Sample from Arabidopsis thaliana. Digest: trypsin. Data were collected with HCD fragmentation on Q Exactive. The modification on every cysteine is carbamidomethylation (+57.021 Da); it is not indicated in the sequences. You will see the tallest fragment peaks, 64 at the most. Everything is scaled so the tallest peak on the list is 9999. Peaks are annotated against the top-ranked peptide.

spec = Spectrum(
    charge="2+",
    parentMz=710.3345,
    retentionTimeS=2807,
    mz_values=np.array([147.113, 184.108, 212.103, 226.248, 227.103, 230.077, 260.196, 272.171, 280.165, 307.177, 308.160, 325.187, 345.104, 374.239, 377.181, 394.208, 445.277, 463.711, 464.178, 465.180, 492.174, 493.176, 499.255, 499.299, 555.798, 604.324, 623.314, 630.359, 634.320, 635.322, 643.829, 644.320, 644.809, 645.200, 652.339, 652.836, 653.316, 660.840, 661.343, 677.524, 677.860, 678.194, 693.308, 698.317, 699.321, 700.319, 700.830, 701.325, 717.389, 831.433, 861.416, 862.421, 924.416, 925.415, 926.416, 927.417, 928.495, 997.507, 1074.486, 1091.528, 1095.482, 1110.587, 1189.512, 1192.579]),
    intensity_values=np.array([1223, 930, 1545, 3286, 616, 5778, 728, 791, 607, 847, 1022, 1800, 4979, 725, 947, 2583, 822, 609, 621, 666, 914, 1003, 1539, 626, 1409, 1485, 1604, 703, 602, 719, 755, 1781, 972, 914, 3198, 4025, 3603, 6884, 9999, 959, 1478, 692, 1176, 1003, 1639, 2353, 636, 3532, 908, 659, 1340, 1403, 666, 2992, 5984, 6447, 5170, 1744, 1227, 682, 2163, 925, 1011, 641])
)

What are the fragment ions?
y(1) 147.113, a(2) 184.108, b(2) 212.103, y(2) 260.196, b(3)-H2O 307.177, b(3)-NH3 308.160, b(3) 325.187, y(3) 374.239, b(4)-H3PO4 394.208, y(4) 445.277, y(10)-H3PO4++ 499.255, y(11)-H3PO4++ 555.798, y(12)-H3PO4++ 604.324, y(6) 630.359, y(12)++ 653.316, precursor-H3PO4++ 661.343, precursor-H2O++ 701.325, y(7) 717.389, y(8) 831.433, y(10)-H3PO4 997.507, y(10) 1095.482, y(11)-H3PO4 1110.587

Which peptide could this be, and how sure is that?
NPLS[+79.9663]PNSGQANLK
How sure: secure, 99%

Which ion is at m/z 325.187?
It is b(3) at m/z 325.187: the first 3 residues (NPL), charge 1+.

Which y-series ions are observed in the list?
y1, y2, y3, y4, y6, y7, y8, y10 and y12.